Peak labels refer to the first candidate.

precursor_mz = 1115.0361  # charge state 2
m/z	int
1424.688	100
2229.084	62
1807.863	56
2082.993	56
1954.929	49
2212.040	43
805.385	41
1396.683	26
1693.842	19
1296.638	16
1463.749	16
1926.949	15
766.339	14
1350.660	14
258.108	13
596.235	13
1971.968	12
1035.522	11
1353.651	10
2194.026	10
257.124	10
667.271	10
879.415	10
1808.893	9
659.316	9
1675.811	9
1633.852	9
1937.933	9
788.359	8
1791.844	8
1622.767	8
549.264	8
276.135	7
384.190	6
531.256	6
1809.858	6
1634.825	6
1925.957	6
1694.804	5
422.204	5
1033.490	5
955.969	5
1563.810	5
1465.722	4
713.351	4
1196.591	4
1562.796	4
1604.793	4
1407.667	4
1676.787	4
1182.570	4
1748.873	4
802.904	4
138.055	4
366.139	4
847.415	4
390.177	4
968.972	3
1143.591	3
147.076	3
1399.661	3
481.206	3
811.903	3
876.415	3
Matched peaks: {"147.076": "y1", "257.124": "y2-H2O", "258.108": "y2-NH3", "276.135": "int FQ", "384.190": "int PTAN", "390.177": "int NFQ", "422.204": "y3", "481.206": "b4", "531.256": "int PTANF", "596.235": "b5", "659.316": "int PTANFQ", "667.271": "b6", "766.339": "b7", "788.359": "y7-NH3", "802.904": "b15-H2O^2+", "805.385": "y7", "811.903": "b15^2+", "847.415": "b16^2+", "876.415": "y8", "879.415": "b8", "968.972": "b18-H2O^2+", "1033.490": "b19-NH3^2+", "1035.522": "b9", "1182.570": "b10", "1296.638": "b11", "1350.660": "y12", "1353.651": "b12", "1407.667": "b13-NH3", "1424.688": "b13", "1463.749": "y13", "1562.796": "y14", "1563.810": "y14 13C", "1604.793": "b15-H2O", "1622.767": "b15", "1633.852": "y15", "1675.811": "b16-H2O", "1676.787": "b16-NH3", "1693.842": "b16", "1748.873": "y16", "1807.863": "b17", "1926.949": "a18", "1937.933": "b18-NH3", "1954.929": "b18", "2082.993": "b19"}
Possible sequences:
  IDDHDAVLRFNGAPTANFQQ: 99%
Modifications: none
Molecular formula: C97H145N29O32
Monoisotopic mass: 2228.0610 Da
Mass error: -1.5 ppm
Cleavages seen: 15 of 19
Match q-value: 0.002
From protein: Beta-galactoside alpha-2,6-sialyltransferase 1 (ST6GAL1, P15907)
Residues: 202-221
Taxon: Homo sapiens
Order taken from the database: I1-H4, P14-T15

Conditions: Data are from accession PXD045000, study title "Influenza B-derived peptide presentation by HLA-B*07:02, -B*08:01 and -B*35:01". The sample comes from Homo sapiens. Experimental condition: strain: C1R.B*07:02; material: B-lymphoblastoid cells; genotype: transfected with HLA-B*07:02; treatment: uninfected; extract: HLA class I peptides immunopurified with W6/32 antibody; fraction: pool 8. Was there a digestion step? No, the peptides were measured without protease treatment. The data come from Q Exactive.